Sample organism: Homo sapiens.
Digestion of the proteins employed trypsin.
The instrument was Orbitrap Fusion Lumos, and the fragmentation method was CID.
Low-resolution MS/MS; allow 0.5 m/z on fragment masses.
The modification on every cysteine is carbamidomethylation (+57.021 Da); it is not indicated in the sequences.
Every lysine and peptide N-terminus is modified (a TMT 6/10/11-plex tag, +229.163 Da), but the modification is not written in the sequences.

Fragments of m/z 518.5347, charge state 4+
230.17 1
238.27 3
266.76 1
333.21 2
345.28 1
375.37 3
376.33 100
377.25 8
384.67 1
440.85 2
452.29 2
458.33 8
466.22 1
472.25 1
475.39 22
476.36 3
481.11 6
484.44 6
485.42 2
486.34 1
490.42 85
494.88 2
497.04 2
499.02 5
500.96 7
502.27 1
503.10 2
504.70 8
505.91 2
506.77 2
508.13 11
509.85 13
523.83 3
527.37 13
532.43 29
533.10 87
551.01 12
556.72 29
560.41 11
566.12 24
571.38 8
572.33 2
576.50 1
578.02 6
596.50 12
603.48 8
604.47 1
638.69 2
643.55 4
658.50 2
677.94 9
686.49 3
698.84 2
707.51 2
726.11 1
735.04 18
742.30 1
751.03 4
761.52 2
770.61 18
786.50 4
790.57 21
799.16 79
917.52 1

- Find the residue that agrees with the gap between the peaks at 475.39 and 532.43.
  Taking the difference yields 57.04, in agreement with glycine (G), residue mass 57.02.

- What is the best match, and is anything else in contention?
  DLLSQMHHYNAGVK (near certain)

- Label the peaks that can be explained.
  376.33 [y1] | 475.39 [y2] | 238.27 [y2^2+] | 532.43 [y3] | 603.48 [y4] | 440.85 [y6^2+] | 578.02 [y8^2+] | 643.55 [y9^2+] | 751.03 [y11^2+] | 571.38 [b3] | 786.50 [b5] | 596.50 [b8^2+] | 677.94 [b9^2+] | 735.04 [b10^2+] | 490.42 [b10^3+] | 770.61 [b11^2+] | 799.16 [b12^2+] | 533.10 [b12^3+] | 566.12 [b13^3+] | 761.52 [b11-18^2+] | 377.25 [y1 isotope] | 476.36 [y2 isotope] | 572.33 [b3 isotope] | 604.47 [y4 isotope]

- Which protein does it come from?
  Testis-expressed protein 10 (TEX10, Q9NXF1), residues 61 to 74.